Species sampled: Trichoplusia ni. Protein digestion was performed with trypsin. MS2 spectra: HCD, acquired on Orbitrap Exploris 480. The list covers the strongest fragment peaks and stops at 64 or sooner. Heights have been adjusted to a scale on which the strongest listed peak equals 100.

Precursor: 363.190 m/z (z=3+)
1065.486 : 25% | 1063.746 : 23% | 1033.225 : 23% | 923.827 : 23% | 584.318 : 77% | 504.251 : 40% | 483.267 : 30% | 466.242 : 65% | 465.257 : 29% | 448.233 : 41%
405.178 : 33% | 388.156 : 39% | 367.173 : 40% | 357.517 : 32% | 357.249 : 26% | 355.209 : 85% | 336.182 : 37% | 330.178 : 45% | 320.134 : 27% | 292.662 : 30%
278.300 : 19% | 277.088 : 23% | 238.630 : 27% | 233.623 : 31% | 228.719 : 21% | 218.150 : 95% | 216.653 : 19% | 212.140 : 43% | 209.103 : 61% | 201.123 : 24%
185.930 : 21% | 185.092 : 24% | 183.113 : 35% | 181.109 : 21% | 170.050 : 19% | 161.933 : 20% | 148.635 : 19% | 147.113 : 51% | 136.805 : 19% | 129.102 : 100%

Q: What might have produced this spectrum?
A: {"KM[Oxidation]EVTQHAK": "99%"}

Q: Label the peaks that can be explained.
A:
y1-H2O: 129.102
y1: 147.113
int. HA-CO: 181.109
y2-NH3: 201.123
int. HA: 209.103
b2-CH4SO: 212.140
y2: 218.150
y4-NH3++: 233.623
y5++: 292.662
y3: 355.209
parent-NH3+++: 357.517
int. TQH: 367.173
b3-NH3: 388.156
b3: 405.178
y4-H2O: 465.257
y4-NH3: 466.242
y4: 483.267
b4: 504.251
y5: 584.318

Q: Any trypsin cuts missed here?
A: Yes; the enzyme missed 1, after K1.

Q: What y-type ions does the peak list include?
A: y1, y2, y3, y4 and y5.

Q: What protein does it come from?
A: 60S ribosomal protein L37a (LOC113507742, A0A7E5X1D5), residues 28 to 36.

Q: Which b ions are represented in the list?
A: b3 and b4.